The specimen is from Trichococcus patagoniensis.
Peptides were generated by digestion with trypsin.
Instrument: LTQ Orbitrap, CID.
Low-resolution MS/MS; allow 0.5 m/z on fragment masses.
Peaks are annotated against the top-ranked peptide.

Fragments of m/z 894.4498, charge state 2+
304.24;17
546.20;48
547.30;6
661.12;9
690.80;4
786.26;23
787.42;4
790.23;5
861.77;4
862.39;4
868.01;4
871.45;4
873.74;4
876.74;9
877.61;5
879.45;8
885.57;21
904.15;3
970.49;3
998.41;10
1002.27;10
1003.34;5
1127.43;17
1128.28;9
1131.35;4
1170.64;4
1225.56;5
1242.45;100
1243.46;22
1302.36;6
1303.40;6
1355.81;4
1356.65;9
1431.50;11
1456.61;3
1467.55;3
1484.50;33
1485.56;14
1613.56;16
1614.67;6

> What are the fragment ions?
y2 304.24
y4 546.20
y4 13C 547.30
y5 661.12
b7 786.26
b7 13C 787.42
y6 790.23
precursor-H2O 2+ 885.57
a9 970.49
b9 998.41
y8 1002.27
y8 13C 1003.34
b10 1127.43
b10 13C 1128.28
y9 1131.35
b11-NH3 1225.56
b11 1242.45
b11 13C 1243.46
y11 1302.36
y12 1431.50
a13 1456.61
b13-NH3 1467.55
b13 1484.50
b13 13C 1485.56
b14 1613.56
b14 13C 1614.67

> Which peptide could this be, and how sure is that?
SIREGNEVIEDLEER
Estimated probability: 0.99